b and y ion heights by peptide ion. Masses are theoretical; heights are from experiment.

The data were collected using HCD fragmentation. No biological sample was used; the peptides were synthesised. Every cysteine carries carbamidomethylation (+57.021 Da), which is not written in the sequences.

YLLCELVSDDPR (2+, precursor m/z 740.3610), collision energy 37
175.119;8 (y1)
272.172;100 (y2)
277.155;15 (b2)
387.199;2 (y3)
390.239;2 (b3)
502.226;1 (y4)
589.258;3 (y5)
688.326;4 (y6)
801.410;3 (y7)
930.453;3 (y8)
1090.483;4 (y9)
1203.567;3 (y10)

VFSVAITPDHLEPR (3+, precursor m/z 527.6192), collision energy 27
175.119;3 (y1)
247.144;40 (b2)
272.172;15 (y2)
326.182;6 (y5²⁺)
334.176;15 (b3)
401.214;6 (y3)
432.222;34 (y7²⁺)
482.746;37 (y8²⁺)
504.282;2 (b5)
514.298;4 (y4)
539.288;25 (y9²⁺)
574.807;77 (y10²⁺)
624.341;22 (y11²⁺)
651.357;9 (y5)
667.857;100 (y12²⁺)
741.391;17 (y13²⁺)
766.384;2 (y6)
863.437;52 (y7)
964.485;27 (y8)
1077.569;6 (y9)
1148.606;6 (y10)

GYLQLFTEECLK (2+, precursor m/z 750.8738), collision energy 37
147.113;24 (y1)
221.092;98 (b2)
260.197;18 (y2)
334.176;46 (b3)
420.228;78 (y3)
462.235;7 (b4)
549.270;53 (y4)
678.313;34 (y5)
779.360;70 (y6)
926.429;100 (y7)
1039.513;71 (y8)
1167.571;14 (y9)
1280.656;6 (y10)

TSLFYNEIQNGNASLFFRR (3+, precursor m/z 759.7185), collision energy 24
175.119;12 (y1)
189.087;25 (b2)
302.171;19 (b3)
449.239;12 (b4)
534.291;6 (y9²⁺)
655.342;19 (y11²⁺)
711.884;25 (y12²⁺)
776.405;25 (y13²⁺)
833.426;56 (y14²⁺)
914.958;100 (y15²⁺)
988.492;81 (y16²⁺)
1045.034;25 (y17²⁺)

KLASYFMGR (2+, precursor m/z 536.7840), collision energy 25
175.119;2 (y1)
232.140;2 (y2)
242.186;18 (b2)
313.223;8 (b3)
363.181;3 (y3)
400.255;3 (b4)
472.737;1 (y8²⁺)
510.249;12 (y4)
563.319;3 (b5)
673.313;12 (y5)
710.387;2 (b6)
760.345;28 (y6)
831.382;100 (y7)
944.466;58 (y8)

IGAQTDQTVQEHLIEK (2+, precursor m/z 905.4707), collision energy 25
147.113;7 (y1)
242.150;9 (b3)
276.155;22 (y2)
370.208;12 (b4)
389.239;22 (y3)
502.324;10 (y4)
586.283;22 (b6)
639.382;17 (y5)
711.355;11 (b13²⁺)
767.897;10 (b14²⁺)
768.425;15 (y6)
784.899;17 (y13²⁺)
815.389;7 (b8)
820.418;25 (y14²⁺)
832.418;9 (b15²⁺)
848.929;30 (y15²⁺)
896.484;100 (y7)
914.458;12 (b9)
995.552;17 (y8)
1096.600;27 (y9)
1224.658;12 (y10)
1339.685;15 (y11)
1421.702;11 (b13)
1440.733;27 (y12)
1534.786;9 (b14)

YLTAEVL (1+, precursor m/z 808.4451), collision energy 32
132.102;26 (y1)
231.170;28 (y2)
277.155;100 (b2)
378.202;64 (b3)
449.239;21 (b4)
578.282;41 (b5)

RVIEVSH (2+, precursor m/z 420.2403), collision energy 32
156.077;100 (y1)
243.109;24 (y2)
369.261;5 (b3)
498.303;58 (b4)
597.372;19 (b5)
684.404;41 (b6)

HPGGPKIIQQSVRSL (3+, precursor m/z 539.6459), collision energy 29
110.071;55 (H immonium)
132.102;2 (y1)
219.134;2 (y2)
235.119;34 (b2)
287.658;2 (b6²⁺)
344.200;7 (b7²⁺)
345.201;1 (y6²⁺)
349.162;2 (b4)
375.235;4 (y3)
400.742;6 (b8²⁺)
409.230;3 (y7²⁺)
446.215;1 (b5)
464.772;2 (b9²⁺)
465.772;3 (y8²⁺)
474.303;5 (y4)
528.801;1 (b10²⁺)
561.336;24 (y5)
574.310;7 (b6)
634.888;3 (y11²⁺)
663.399;9 (y12²⁺)
687.394;4 (b7)
689.394;29 (y6)
691.909;41 (y13²⁺)
740.436;100 (y14²⁺)
817.453;25 (y7)
930.537;12 (y8)
1043.621;3 (y9)

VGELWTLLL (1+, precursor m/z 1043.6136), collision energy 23
399.224;11 (b4)
585.303;25 (b5)
645.397;12 (y5)
686.351;27 (b6)
799.435;85 (b7)
912.519;100 (b8)

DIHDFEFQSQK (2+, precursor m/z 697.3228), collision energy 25
147.113;4 (y1)
275.171;2 (y2)
362.203;8 (y3)
366.177;19 (b3)
481.204;10 (b4)
490.262;3 (y4)
516.725;1 (b8²⁺)
583.267;100 (y9²⁺)
628.273;4 (b5)
637.330;7 (y5)
639.809;21 (y10²⁺)
757.315;7 (b6)
766.373;6 (y6)
904.384;3 (b7)
913.441;11 (y7)
1028.468;23 (y8)
1032.442;4 (b8)
1119.474;2 (b9)
1165.527;5 (y9)
1247.533;2 (b10)

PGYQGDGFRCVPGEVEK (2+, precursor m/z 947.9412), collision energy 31
147.113;21 (y1)
155.081;11 (b2)
276.155;23 (y2)
318.145;9 (b3)
375.224;26 (y3)
446.203;20 (b4)
618.252;28 (b6)
619.275;11 (b11²⁺)
658.341;100 (y6)
667.801;7 (b12²⁺)
760.833;55 (b14²⁺)
810.367;33 (b15²⁺)
870.904;7 (y15²⁺)
874.888;34 (b16²⁺)
899.415;20 (y16²⁺)
1073.541;7 (y9)
1237.542;61 (b11)
1277.631;26 (y11)
1449.679;9 (y13)
1520.659;10 (b14)

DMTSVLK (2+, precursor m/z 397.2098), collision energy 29
147.113;31 (y1)
247.075;14 (b2)
260.197;46 (y2)
359.265;11 (y3)
446.297;29 (y4)
547.345;100 (y5)
678.385;3 (y6)